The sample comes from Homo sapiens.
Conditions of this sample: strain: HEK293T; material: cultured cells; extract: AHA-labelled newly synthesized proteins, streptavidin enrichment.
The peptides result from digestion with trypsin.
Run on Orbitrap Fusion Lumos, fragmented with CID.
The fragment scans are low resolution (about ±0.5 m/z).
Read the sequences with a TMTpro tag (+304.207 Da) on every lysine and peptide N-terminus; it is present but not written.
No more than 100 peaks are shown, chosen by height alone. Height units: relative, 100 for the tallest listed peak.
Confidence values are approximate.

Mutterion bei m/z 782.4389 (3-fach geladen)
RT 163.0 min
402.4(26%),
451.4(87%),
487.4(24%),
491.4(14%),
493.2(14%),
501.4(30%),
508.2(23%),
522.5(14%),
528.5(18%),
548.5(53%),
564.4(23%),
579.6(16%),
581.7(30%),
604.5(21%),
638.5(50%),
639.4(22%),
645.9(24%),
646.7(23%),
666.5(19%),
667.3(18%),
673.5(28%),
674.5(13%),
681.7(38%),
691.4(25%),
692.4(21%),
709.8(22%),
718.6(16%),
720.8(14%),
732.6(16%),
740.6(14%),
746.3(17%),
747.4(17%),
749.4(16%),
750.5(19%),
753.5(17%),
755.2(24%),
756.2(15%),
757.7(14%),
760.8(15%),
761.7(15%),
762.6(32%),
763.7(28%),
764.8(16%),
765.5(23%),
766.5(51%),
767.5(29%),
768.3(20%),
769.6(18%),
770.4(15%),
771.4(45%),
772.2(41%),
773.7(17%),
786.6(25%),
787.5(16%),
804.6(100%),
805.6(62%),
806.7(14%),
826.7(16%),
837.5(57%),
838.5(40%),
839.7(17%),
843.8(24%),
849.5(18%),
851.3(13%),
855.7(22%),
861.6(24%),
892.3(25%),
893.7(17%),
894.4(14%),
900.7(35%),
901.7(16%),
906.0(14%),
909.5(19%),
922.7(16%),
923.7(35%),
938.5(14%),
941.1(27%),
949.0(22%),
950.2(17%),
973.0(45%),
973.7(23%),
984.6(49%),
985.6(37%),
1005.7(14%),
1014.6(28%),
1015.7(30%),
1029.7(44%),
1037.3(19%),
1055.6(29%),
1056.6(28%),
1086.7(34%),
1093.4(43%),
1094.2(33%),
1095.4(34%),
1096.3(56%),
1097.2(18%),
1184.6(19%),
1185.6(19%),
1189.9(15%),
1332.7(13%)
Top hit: WLSLPLFEAFAQHVLNR (confident, 99%)
Mods: only the fixed ones | Precursor mass error: -2.9 ppm | From protein: FAST kinase domain-containing protein 4 (TBRG4, Q969Z0) | Location: 344-360 | Observed mass: 2344.295 Da | Stretches of unproven order: P5-L6, L15-R17
Peak labels: y3 (402.4); b1 (491.4); y4 (501.4); y9²⁺ (528.5); b2 (604.5); y5 (638.5); y5 isotope (639.4); b8²⁺ (645.9); y11²⁺ (666.5); b3-H2O (673.5); b3-H2O isotope (674.5); b9²⁺ (681.7); b3 (691.4); b10²⁺ (755.2); y6 (766.5); y6 isotope (767.5); y13²⁺ (771.4); b4-H2O (786.6); b4-H2O isotope (787.5); b4 (804.6); b4 isotope (805.6); y7 (837.5); b14²⁺ (973.0); y8 (984.6); y8 isotope (985.6); b6 (1014.6); y9 (1055.6); y10 (1184.6)